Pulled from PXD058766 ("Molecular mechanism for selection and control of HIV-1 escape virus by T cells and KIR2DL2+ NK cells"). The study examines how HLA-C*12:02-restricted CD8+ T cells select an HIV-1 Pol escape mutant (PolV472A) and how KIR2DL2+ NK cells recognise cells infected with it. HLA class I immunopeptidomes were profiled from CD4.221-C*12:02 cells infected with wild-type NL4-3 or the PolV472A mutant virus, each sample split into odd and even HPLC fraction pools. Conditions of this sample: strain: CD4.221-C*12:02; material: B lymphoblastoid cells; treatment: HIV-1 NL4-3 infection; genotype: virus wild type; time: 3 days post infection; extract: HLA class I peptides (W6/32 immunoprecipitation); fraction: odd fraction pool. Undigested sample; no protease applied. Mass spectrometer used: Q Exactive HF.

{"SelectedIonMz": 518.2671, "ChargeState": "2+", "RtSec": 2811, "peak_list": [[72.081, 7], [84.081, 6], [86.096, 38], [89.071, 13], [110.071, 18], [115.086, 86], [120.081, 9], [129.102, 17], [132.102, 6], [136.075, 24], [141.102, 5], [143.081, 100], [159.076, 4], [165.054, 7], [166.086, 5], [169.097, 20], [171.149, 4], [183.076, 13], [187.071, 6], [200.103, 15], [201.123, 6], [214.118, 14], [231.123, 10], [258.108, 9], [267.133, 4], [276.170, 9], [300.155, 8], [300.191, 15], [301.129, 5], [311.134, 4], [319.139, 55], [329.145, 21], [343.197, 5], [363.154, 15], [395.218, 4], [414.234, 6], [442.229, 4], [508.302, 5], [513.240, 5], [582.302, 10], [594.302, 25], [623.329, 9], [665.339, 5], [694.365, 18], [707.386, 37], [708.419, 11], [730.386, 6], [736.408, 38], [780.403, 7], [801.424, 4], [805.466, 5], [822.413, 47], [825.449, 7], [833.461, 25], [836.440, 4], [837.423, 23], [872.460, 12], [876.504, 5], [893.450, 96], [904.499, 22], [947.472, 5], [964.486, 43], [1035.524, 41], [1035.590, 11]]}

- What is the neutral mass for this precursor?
  First m/z − 1.00728, then × 2: 1034.520 Da.

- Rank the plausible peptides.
  AAADIFKHY
Conf.: 0.99

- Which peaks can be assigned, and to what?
  319.139 (y2) | 594.302 (y4) | 707.386 (y5) | 822.413 (y6) | 893.450 (y7) | 964.486 (y8) | 143.081 (b2) | 214.118 (b3) | 329.145 (b4) | 442.229 (b5) | 301.129 (y2-H2O) | 311.134 (b4-H2O) | 836.440 (b8-H2O) | 837.423 (b8-NH3) | 115.086 (a2) | 414.234 (a5) | 1035.524 (precursor) | 159.076 (internal AD-CO) | 187.071 (internal AD) | 258.108 (internal AAD) | 276.170 (internal FK) | 300.155 (internal ADI) | 84.081 (immonium K-NH3) | 86.096 (immonium L/I) | 110.071 (immonium H) | 120.081 (immonium F) | 136.075 (immonium Y)

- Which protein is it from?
  Cohesin subunit SA-1 (STAG1, Q8WVM7, Homo sapiens), residues 885 to 893.